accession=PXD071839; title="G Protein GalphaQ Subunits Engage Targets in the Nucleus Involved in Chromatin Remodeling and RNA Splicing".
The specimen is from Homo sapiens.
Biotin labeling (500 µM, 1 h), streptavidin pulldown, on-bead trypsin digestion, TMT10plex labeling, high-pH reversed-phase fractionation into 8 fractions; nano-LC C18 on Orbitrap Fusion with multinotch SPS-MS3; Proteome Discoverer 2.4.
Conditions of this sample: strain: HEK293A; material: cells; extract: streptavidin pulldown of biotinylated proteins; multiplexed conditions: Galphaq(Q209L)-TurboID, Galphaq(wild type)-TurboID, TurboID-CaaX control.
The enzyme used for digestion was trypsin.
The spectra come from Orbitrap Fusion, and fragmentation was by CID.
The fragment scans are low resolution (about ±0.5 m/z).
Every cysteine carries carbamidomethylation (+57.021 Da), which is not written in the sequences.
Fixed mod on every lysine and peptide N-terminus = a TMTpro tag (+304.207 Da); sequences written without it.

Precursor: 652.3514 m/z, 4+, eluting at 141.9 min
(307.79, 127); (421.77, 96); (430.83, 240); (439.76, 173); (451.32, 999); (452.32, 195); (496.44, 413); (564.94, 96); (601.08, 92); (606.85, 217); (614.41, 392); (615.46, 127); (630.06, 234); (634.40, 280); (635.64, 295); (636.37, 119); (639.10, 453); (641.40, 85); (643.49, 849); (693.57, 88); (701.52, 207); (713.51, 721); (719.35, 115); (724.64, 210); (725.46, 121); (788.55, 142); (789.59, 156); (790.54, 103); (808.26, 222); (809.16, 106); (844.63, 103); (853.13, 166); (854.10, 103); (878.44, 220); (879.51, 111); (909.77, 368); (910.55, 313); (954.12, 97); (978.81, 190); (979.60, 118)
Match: ELTTEIDN(deam)NIEQISSYK - 40% or ELTTEIDNN(deam)IEQISSYK - 30% or ELTTEIDNNIEQISSYK with an M+1 precursor - 25%
From protein: Keratin, type I cytoskeletal 10 (KRT10, P13645) | Residues: 346-362 | Protein's organism: Homo sapiens | Precursor neutral mass: 2605.376 Da
Annotated peaks under the best match:
(307.79, 127) [y2^2+]; (421.77, 96) [?]; (430.83, 240) [?]; (439.76, 173) [?]; (451.32, 999) [y1]; (452.32, 195) [y1 M+1]; (496.44, 413) [b6^2+]; (564.94, 96) [?]; (601.08, 92) [?]; (606.85, 217) [?]; (614.41, 392) [y2]; (615.46, 127) [y2 M+1]; (630.06, 234) [?]; (634.40, 280) [?]; (635.64, 295) [?]; (636.37, 119) [y8^2+]; (639.10, 453) [?]; (641.40, 85) [?]; (643.49, 849) [?]; (693.57, 88) [y9^2+]; (701.52, 207) [y3]; (713.51, 721) [?]; (719.35, 115) [?]; (724.64, 210) [?]; (725.46, 121) [?]; (788.55, 142) [y4]; (789.59, 156) [b11^2+]; (790.54, 103) [?]; (808.26, 222) [?]; (809.16, 106) [?]; (844.63, 103) [b12-H2O^2+]; (853.13, 166) [?]; (854.10, 103) [?]; (878.44, 220) [b5]; (879.51, 111) [b5 M+1]; (909.77, 368) [b13^2+]; (910.55, 313) [?]; (954.12, 97) [?]; (978.81, 190) [?]; (979.60, 118) [?]